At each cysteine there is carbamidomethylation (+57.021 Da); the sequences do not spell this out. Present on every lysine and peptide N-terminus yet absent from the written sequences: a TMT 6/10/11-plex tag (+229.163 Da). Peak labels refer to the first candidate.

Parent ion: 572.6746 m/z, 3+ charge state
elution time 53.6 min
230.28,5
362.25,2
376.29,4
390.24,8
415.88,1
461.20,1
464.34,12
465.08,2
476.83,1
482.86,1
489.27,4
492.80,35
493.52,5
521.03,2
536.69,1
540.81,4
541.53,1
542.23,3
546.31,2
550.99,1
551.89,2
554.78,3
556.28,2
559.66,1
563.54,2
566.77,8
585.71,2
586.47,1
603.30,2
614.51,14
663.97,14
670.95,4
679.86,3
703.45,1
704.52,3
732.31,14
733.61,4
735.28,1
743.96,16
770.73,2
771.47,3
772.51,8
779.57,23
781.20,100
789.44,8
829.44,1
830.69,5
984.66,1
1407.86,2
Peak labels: 376.29 y(1), 390.24 b(1), 464.34 y(4)^2, 489.27 b(2), 546.31 b(3), 566.77 parent-H2O^3, 614.51 y(8)^2, 663.97 y(9)^2, 670.95 b(9)^2, 732.31 b(5), 733.61 y(2), 771.47 b(6)-H2O, 789.44 b(6), 830.69 y(3), 984.66 y(5)
Peptide call: CVGGEGPPKK
Posterior probability: 99%
Modified residues: only the fixed ones
Elemental formula: C67[13C]12H133N16[15N]3O20S
Theoretical neutral mass: 1715.0009 Da
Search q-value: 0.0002
From protein: PARP-type domain-containing protein (PAPYR_1744, A0ABQ8USX8)
Location: 90-99
Observed mass: 1715.002 Da

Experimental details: The biological source of the sample is Paratrimastix pyriformis. Conditions of this sample: material: cells; tmt channels: differential centrifugation subcellular fractions (LOPIT). Cleavage enzyme: trypsin. Recorded with CID fragmentation (instrument: Orbitrap Fusion). Expect fragment mass errors of up to 0.5 m/z.